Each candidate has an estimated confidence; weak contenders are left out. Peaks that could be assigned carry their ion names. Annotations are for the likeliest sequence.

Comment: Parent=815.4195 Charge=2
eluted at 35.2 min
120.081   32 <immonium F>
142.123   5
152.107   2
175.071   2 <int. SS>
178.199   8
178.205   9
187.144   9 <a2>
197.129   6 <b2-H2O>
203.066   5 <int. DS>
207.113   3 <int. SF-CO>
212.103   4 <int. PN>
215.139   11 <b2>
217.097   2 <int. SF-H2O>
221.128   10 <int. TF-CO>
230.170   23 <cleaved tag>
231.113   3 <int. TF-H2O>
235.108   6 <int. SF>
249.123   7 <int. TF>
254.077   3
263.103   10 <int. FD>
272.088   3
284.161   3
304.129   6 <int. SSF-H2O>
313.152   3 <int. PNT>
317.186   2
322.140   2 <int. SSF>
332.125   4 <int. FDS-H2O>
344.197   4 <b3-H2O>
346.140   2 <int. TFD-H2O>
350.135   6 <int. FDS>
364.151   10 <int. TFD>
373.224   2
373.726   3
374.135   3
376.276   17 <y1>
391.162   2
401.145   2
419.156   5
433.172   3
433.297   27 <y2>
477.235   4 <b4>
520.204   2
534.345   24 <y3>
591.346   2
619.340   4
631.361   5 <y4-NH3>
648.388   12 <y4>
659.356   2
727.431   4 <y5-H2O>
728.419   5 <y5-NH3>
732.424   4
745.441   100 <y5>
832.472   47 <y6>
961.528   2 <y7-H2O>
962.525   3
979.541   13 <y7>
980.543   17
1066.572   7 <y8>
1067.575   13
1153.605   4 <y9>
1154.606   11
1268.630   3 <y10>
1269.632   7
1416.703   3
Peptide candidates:
- LTFDSSFSPNTGK[+229.1629] (99%)
Precursor error: -0.3 ppm
Bond coverage: 11 of 12
Source protein: Non-selective voltage-gated ion channel VDAC1 (Vdac1, Q60932)
Position in protein: 110-122
Observed mass: 1628.824 Da
Residues whose order the peaks leave open: L1-T2

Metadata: The sample comes from Mus musculus. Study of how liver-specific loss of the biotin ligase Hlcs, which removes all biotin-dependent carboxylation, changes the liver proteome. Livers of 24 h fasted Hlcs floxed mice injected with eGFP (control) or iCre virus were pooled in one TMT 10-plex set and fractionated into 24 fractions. Experimental condition: run type: fraction series; material: liver; genotype: Hlcs floxed; time: 24 h fasted; tmt mix: eGFP-injected control and iCre-injected Hlcs liver knockout; fraction: 1. Proteins were cut into peptides with trypsin. Instrument: Orbitrap Fusion Lumos (fragmentation by HCD).